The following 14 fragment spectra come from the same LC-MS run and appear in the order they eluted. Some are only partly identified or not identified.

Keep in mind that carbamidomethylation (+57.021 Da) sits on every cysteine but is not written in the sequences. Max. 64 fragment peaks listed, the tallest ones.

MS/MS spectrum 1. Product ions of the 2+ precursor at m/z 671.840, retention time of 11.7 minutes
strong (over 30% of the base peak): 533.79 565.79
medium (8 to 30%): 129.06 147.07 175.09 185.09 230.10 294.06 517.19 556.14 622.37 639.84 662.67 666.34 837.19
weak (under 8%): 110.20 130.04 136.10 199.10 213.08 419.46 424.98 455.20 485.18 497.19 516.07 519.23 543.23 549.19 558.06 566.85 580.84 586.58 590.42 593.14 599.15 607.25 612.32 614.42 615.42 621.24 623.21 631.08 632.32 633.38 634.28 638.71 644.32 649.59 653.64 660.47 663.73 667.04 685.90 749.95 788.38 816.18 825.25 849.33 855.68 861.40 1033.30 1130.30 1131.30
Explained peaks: -
Candidate peptides: unknown

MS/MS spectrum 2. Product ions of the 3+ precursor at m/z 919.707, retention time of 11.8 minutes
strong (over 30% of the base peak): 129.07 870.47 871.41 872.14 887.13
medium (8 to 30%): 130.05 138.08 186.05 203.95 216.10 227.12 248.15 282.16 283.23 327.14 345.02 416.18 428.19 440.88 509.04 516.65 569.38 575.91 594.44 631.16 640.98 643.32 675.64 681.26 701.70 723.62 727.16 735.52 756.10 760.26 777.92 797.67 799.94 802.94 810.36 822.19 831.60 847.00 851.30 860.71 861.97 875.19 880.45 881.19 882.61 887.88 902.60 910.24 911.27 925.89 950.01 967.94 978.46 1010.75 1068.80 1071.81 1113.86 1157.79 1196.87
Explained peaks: -
Candidate peptides: not identified

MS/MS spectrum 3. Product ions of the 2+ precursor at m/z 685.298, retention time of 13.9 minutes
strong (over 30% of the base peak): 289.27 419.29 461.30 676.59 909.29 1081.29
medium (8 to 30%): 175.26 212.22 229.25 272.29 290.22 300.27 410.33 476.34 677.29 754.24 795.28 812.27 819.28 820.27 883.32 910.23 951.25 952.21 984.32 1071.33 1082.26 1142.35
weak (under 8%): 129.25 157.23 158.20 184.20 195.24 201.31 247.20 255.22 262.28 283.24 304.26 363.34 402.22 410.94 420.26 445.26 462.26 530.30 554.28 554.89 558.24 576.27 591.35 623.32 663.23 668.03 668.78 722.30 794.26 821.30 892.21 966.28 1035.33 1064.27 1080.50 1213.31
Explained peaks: -
Candidate peptides: no reliable match

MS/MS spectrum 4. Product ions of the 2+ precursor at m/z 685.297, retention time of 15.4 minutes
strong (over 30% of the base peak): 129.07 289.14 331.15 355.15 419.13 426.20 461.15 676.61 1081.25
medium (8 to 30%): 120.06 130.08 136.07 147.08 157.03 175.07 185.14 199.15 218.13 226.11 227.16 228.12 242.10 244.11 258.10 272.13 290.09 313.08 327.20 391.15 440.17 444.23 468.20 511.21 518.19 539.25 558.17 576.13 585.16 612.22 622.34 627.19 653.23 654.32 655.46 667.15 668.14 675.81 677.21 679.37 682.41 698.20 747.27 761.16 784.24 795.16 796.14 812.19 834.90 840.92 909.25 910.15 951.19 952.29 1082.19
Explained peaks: -
Candidate peptides: not identified

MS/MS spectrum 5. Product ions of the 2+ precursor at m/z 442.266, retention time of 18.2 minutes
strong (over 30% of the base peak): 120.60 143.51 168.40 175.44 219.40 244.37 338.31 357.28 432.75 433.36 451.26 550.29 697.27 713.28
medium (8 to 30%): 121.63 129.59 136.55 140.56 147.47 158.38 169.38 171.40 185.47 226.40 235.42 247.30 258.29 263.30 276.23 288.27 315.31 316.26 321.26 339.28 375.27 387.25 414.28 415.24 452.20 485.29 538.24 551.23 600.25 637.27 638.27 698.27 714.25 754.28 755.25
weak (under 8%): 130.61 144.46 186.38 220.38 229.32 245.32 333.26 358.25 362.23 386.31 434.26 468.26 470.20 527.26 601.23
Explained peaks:
244.37 → y2 +PK
357.28 → y3 +L
485.29 → y4 +Q
600.25 → y5 +D
713.28 → y6 +L
527.26 → b5
468.26 → y4-NH3
433.36 → precursor-H2O++
358.25 → y3 isotope
601.23 → y5 isotope
714.25 → y6 isotope
Candidate peptides:
  AVLDQLPK (0.90)

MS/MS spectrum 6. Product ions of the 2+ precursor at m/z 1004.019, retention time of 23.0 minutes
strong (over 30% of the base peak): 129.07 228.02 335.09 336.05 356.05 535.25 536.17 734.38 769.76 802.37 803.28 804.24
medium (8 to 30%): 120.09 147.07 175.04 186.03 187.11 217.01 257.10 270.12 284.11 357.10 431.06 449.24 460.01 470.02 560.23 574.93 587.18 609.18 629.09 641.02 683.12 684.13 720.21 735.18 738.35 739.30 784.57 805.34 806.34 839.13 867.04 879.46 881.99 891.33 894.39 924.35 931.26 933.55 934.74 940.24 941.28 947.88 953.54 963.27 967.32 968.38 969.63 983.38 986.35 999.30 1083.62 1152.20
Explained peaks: -
Candidate peptides: no confident match

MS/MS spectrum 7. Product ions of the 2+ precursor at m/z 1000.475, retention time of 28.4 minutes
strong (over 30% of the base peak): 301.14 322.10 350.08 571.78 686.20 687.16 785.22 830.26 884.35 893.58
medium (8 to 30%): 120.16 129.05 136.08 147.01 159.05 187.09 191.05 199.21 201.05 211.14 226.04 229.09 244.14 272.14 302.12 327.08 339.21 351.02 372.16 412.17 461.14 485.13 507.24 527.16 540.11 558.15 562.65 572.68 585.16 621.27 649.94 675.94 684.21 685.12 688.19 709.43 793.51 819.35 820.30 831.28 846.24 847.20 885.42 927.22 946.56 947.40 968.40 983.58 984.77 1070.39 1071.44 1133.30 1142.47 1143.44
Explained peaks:
147.01 → y1 +K
301.14 → y3 +PG
372.16 → y4 +A
485.13 → y5 +L
350.08 → b2 +YW
621.27 → b5 +ISA
129.05 → y1-H2O
187.09 → y2-NH3
322.10 → a2
159.05 → Imm-W
351.02 → b2 isotope
Candidate peptides:
  YWISAMDGTEPTYLAPGK (0.80)

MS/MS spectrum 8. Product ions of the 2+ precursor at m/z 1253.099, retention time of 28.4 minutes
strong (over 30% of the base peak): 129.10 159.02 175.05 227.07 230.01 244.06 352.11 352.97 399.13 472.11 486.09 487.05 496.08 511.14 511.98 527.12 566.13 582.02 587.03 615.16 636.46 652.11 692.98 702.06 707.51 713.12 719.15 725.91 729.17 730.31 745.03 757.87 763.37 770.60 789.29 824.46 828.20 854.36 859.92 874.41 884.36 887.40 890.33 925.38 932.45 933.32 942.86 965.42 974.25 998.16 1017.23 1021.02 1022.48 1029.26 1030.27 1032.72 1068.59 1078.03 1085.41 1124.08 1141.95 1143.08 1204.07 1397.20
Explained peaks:
729.17 → y6
828.20 → y7 +V
1029.26 → y10 +SGG
652.11 → b6
Candidate peptides:
  ECPPPAPADSLAVGNSGGVDIPQEK (0.65)

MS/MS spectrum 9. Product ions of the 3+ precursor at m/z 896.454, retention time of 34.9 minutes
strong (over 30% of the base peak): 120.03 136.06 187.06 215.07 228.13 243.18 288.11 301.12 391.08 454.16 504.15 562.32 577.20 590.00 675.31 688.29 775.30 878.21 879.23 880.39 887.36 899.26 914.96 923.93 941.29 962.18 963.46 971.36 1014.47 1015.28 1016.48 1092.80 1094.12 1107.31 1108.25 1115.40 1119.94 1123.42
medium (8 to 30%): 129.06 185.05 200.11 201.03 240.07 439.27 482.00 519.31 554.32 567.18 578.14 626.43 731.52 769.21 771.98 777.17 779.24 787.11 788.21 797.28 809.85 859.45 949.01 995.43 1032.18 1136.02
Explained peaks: -
Candidate peptides: unidentified

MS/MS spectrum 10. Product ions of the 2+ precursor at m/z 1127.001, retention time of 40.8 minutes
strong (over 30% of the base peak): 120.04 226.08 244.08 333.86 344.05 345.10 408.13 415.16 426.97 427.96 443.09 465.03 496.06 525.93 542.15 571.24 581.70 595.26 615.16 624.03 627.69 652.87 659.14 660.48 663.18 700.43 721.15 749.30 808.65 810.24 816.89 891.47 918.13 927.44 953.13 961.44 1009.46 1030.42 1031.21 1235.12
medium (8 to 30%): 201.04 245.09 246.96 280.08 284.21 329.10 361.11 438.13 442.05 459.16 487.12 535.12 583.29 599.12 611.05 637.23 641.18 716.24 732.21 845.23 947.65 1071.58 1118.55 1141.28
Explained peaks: -
Candidate peptides: no reliable match

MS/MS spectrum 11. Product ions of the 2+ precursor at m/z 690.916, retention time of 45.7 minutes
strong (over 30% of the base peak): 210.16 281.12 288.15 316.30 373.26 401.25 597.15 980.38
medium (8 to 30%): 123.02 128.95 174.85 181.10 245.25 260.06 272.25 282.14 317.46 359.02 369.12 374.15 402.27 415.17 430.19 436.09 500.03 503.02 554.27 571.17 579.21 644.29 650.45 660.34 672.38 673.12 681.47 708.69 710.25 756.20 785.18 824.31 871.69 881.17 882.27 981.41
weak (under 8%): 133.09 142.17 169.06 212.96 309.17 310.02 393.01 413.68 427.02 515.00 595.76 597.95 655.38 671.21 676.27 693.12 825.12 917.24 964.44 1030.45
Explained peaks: -
Candidate peptides: no peptide assigned

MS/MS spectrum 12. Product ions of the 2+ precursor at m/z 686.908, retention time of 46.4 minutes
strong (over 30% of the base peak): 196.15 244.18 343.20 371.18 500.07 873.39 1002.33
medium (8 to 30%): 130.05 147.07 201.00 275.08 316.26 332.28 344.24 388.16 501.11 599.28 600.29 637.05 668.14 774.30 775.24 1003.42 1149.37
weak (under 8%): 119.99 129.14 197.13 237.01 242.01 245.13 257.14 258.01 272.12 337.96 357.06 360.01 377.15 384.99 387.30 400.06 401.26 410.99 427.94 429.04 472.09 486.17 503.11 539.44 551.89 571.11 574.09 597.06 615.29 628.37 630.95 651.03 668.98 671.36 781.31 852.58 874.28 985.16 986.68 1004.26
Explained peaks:
147.07 → y1 +K
275.08 → y2 +K
388.16 → y3 +I
615.29 → y5 +NL
387.30 → y7++ +AS
599.28 → b5
130.05 → y1-NH3
257.14 → y2-H2O
258.01 → y2-NH3
371.18 → y3-NH3
571.11 → a5
Candidate peptides:
  NITRNASNLIKK at M+1 (0.35)
  EIRTKFPNIVR (0.20)
Another sequence also explains some of the peaks.

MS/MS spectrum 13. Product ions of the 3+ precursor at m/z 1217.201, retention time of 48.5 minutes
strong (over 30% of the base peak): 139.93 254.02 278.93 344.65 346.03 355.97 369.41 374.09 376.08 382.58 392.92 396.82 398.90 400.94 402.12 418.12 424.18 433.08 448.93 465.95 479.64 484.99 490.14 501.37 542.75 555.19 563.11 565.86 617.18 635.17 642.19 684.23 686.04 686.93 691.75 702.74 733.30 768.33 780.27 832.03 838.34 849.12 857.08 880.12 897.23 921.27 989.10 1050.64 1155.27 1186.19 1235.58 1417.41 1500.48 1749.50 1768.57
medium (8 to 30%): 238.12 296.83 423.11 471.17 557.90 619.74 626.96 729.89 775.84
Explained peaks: -
Candidate peptides: unassigned

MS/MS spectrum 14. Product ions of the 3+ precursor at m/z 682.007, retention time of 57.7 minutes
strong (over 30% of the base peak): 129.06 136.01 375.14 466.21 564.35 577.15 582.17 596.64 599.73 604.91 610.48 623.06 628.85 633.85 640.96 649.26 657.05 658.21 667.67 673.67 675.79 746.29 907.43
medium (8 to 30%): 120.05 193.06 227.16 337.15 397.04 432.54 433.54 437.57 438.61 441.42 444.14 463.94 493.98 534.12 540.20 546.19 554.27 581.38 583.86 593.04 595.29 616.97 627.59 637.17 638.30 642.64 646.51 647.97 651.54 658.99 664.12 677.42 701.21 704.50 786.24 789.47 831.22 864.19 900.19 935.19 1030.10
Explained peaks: -
Candidate peptides: no confident match

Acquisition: Species in the dataset: Drosophila melanogaster and Homo sapiens. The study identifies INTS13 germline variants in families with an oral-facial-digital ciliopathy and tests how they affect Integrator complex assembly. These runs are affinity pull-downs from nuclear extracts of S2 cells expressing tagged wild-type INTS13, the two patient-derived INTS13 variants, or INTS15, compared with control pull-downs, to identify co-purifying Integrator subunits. For digestion, trypsin was used. Mass spectrometer: Orbitrap Fusion. Fragment m/z values are accurate only to about 0.5.